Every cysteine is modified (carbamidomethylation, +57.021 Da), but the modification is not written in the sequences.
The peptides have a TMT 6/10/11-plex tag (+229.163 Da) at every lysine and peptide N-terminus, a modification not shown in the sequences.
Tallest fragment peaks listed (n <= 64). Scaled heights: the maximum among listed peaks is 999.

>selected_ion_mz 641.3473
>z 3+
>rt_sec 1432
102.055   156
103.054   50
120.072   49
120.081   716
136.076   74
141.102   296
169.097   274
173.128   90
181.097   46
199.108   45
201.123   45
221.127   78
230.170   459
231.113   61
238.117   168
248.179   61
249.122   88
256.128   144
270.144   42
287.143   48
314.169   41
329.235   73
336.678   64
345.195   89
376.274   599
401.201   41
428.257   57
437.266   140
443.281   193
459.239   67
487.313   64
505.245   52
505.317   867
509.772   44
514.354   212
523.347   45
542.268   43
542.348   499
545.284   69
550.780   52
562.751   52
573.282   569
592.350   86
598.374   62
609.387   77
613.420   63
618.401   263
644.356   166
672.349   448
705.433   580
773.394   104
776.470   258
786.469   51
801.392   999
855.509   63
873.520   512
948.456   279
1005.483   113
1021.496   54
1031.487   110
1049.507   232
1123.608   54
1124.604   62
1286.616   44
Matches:
#1 DNNVEFTPASIEK - very high, 99%
Cleavages seen: 12 of 12; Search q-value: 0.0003; Neutral mass: 1921.020 Da
Annotated peaks: imm. E at 102.055 | imm. F at 120.081 | internal PA-CO at 141.102 | internal PA at 169.097 | internal SI-CO at 173.128 | internal TP-H2O at 181.097 | internal TP at 199.108 | internal SI at 201.123 | internal FT-CO at 221.127 | tag ion at 230.170 | internal FT-H2O at 231.113 | internal PAS-H2O at 238.117 | internal FT at 249.122 | internal PAS at 256.128 | internal TPA at 270.144 | b1 at 345.195 | y1 at 376.274 | internal ASIE at 401.201 | y6-H2O^2+ at 428.257 | y6^2+ at 437.266 | b2 at 459.239 | y2 at 505.317 | a3 at 545.284 | b3 at 573.282 | y3 at 618.401 | a4 at 644.356 | b4 at 672.349 | y4 at 705.433 | a5 at 773.394 | y5 at 776.470 | b5 at 801.392 | y6-H2O at 855.509 | y6 at 873.520 | b6 at 948.456 | b7-H2O at 1031.487 | b7 at 1049.507 | b10-H2O at 1286.616

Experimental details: Species of origin: Gallus gallus. Recorded for this sample: strain: specific-pathogen-free chicken; material: bursa of Fabricius; fraction: 5. Proteins were subjected to digestion with trypsin. MS instrument: Q Exactive Plus | fragmentation: HCD.